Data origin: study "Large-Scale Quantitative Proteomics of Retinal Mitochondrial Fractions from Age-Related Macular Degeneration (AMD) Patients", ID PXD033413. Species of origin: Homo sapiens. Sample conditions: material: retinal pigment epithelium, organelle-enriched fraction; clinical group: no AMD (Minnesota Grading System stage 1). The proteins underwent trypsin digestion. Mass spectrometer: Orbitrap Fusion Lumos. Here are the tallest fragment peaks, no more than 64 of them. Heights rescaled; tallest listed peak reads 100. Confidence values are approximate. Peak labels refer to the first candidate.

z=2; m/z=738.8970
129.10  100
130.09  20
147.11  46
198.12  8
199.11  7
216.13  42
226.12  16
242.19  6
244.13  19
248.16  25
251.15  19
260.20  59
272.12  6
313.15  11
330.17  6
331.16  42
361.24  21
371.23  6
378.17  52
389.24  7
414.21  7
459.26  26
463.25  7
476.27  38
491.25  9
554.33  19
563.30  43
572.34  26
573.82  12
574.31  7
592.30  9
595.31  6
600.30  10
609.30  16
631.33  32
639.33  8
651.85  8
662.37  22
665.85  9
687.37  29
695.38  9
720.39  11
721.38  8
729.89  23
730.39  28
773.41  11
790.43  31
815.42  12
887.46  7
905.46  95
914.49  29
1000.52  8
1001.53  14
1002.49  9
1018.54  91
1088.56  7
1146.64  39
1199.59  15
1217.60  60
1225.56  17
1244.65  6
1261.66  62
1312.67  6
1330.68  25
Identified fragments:
147.11	y1
260.20	y2
389.24	y3
476.27	y4
563.30	y5
662.37	y6
790.43	y7
905.46	y8
1018.54	y9
1146.64	y10
573.82	y10 2+
1261.66	y11
631.33	y11 2+
695.38	y12 2+
216.13	b2
331.16	b3
459.26	b4
572.34	b5
687.37	b6
815.42	b7
914.49	b8
1001.53	b9
1088.56	b10
1217.60	b11
609.30	b11 2+
1330.68	b12
665.85	b12 2+
129.10	y1-H2O
130.09	y1-NH3
242.19	y2-H2O
371.23	y3-H2O
773.41	y7-NH3
1000.52	y9-H2O
198.12	b2-H2O
199.11	b2-NH3
313.15	b3-H2O
554.33	b5-H2O
1199.59	b11-H2O
600.30	b11-H2O 2+
1312.67	b12-H2O
729.89	parent-H2O 2+
730.39	parent-NH3 2+
244.13	int. KD
330.17	int. SEI
Leading candidate: SKDKLDQVSSEIK
Confidence: near certain
Other possibilities: none close
Modifications: none
Monoisotopic mass: 1475.7831 Da
Mass error: -2.5 ppm
Share of listed intensity explained: 83%
Observed mass: 1475.779 Da